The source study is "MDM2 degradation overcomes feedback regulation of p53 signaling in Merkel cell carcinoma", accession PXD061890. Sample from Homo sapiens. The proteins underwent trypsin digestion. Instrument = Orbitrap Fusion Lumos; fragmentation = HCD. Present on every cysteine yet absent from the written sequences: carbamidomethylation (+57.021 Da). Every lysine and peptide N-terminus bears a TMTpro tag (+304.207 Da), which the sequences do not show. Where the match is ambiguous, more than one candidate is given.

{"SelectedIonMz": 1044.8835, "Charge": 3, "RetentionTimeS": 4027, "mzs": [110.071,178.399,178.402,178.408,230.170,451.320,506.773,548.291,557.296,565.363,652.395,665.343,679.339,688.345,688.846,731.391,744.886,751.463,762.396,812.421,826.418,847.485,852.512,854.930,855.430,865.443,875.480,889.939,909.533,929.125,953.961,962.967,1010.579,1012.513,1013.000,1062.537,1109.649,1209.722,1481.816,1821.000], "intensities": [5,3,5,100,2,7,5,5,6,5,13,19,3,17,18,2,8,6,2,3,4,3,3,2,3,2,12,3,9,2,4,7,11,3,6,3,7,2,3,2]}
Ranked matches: {"SASDPIHTFDLYGSEVVTGTVSNK": "99%"}
Chemical formula: C126[13C]14H220N30[15N]4O46 | Monoisotopic mass: 3131.6272 Da | Error: +0.5 ppm | Share of listed intensity explained: 57% | Cleavages seen: 18 of 23 | Protein's organism: Homo sapiens | Precursor neutral mass: 3131.629 Da
Annotated peaks: 451.320 [y1]; 565.363 [y2]; 652.395 [y3]; 751.463 [y4]; 852.512 [y5]; 909.533 [y6]; 1010.579 [y7]; 1109.649 [y8]; 1481.816 [y12]; 665.343 [b4]; 762.396 [b5]; 875.480 [b6]; 506.773 [b7^2+]; 557.296 [b8^2+]; 688.345 [b10^2+]; 744.886 [b11^2+]; 826.418 [b12^2+]; 854.930 [b13^2+]; 962.967 [b15^2+]; 548.291 [b8-18^2+]; 679.339 [b10-18^2+]; 953.961 [b15-18^2+]; 847.485 [a6]; 110.071 [immonium H]; 688.846 [b10^2+ iso1]; 855.430 [b13^2+ iso1]